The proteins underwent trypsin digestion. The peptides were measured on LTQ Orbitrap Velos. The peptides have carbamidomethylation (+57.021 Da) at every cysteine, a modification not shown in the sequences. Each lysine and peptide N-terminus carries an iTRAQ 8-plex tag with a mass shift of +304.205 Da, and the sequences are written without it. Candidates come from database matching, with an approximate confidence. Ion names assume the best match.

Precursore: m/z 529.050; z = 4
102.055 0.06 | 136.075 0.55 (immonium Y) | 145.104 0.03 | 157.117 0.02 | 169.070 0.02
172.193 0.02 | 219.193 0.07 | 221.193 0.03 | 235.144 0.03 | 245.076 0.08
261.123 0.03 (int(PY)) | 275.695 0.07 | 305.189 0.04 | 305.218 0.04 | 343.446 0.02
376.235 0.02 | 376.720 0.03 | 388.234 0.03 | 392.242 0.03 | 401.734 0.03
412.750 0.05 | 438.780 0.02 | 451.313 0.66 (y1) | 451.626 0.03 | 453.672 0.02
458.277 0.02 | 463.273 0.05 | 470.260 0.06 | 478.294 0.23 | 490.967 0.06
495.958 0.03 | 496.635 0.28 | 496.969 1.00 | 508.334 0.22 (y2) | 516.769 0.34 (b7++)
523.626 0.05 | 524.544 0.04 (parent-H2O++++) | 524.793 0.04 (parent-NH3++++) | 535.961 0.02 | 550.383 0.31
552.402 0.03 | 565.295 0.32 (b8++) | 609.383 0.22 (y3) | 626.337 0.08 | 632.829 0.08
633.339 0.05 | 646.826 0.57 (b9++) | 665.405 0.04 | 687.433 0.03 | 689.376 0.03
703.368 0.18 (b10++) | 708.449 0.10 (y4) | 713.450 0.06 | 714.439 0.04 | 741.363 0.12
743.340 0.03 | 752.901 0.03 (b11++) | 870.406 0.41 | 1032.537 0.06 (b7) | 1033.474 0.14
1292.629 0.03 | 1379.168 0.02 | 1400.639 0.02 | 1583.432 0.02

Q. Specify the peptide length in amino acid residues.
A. Peptide length = 14 residues.

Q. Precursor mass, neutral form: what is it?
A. The expression (m/z − 1.00728) × 4 evaluates to 2112.171 Da.

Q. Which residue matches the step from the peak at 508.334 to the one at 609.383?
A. Subtraction gives 101.049, which matches the residue mass of threonine (T) (101.048).

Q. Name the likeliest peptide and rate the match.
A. RPSSNADPYIVTGK 99%

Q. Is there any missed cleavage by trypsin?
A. None were missed.

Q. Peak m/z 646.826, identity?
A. m/z: 646.826 | Ion: b9++ | Description: the first 9 residues (RPSSNADPY), charge 2+

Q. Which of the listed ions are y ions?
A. y1, y2, y3 and y4.